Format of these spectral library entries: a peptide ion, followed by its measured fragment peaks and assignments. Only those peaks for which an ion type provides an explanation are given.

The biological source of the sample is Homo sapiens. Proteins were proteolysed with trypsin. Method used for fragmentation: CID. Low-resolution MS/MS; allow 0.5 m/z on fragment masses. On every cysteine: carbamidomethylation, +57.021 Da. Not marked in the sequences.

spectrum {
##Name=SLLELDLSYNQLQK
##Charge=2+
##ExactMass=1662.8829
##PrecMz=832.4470
| mass/charge | intensity | Annotation |
| :-: | :-: | :-: |
| 388.30 | 16 | y3 |
| 516.38 | 27 | y4 |
| 556.47 | 22 | b5 |
| 630.37 | 100 | y5 |
| 631.40 | 54 | y5 isotope |
| 653.47 | 14 | b6-18 |
| 671.46 | 34 | b6 |
| 766.48 | 21 | b7-18 |
| 784.50 | 62 | b7 |
| 785.48 | 40 | b7 isotope |
| 793.52 | 60 | y6 |
| 871.53 | 30 | b8 |
| 872.56 | 18 | b8 isotope |
| 880.54 | 90 | y7 |
| 993.69 | 19 | y8 |
| 1016.61 | 15 | b9-18 |
| 1034.54 | 14 | b9 |
| 1108.69 | 37 | y9 |
| 1221.78 | 17 | y10 |
| 1372.71 | 14 | b12-17 |
| 1517.96 | 27 | b13 |
}
Match confidence: near certain, 99%

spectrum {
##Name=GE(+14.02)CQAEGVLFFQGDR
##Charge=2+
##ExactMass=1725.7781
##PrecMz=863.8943
| mass/charge | intensity | Annotation |
| :-: | :-: | :-: |
| 347.16 | 11 | y3 |
| 475.24 | 22 | y4 |
| 543.19 | 6 | b5-17 |
| 560.19 | 10 | b5 |
| 622.30 | 76 | y5 |
| 623.38 | 17 | y5 isotope |
| 671.31 | 6 | b6-18 |
| 672.20 | 8 | b6-17 |
| 689.26 | 23 | b6 |
| 690.35 | 5 | b6 isotope |
| 769.36 | 96 | y6 |
| 770.55 | 59 | y6 isotope |
| 817.47 | 6 | a8 |
| 827.32 | 22 | b8-18 |
| 835.44 | 20 | y14^2 |
| 845.40 | 64 | b8 |
| 846.49 | 35 | b8 isotope |
| 882.45 | 100 | y7 |
| 883.45 | 41 | y7 isotope |
| 940.49 | 15 | b9-18 |
| 941.54 | 9 | b9-18 isotope |
| 958.46 | 41 | b9 |
| 959.47 | 15 | b9 isotope |
| 981.52 | 16 | y8 |
| 982.57 | 8 | y8 isotope |
| 1038.59 | 63 | y9 |
| 1039.65 | 35 | y9 isotope |
| 1087.53 | 8 | b10-18 |
| 1088.51 | 10 | b10-17 |
| 1105.54 | 40 | b10 |
| 1106.62 | 19 | b10 isotope |
| 1167.61 | 33 | y10 |
| 1168.62 | 23 | y10 isotope |
| 1238.77 | 20 | y11 |
| 1239.62 | 11 | y11 isotope |
| 1252.59 | 18 | b11 |
| 1253.67 | 8 | b11 isotope |
| 1366.76 | 7 | y12 |
| 1380.75 | 14 | b12 |
| 1381.80 | 8 | b12 isotope |
| 1552.77 | 5 | b14 |
}
Match confidence: very likely, 90%

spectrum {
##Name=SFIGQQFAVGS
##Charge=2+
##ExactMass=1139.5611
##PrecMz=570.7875
| mass/charge | intensity | Annotation |
| :-: | :-: | :-: |
| 462.37 | 8 | y5-18 |
| 480.31 | 19 | y5 |
| 516.35 | 9 | b5-17 |
| 533.43 | 16 | b5 |
| 561.68 | 100 | p-18^2 |
| 608.39 | 17 | y6 |
| 661.48 | 15 | b6 |
| 793.51 | 14 | y8 |
| 879.40 | 20 | b8 |
| 978.65 | 46 | b9 |
}
Match confidence: near certain, 99%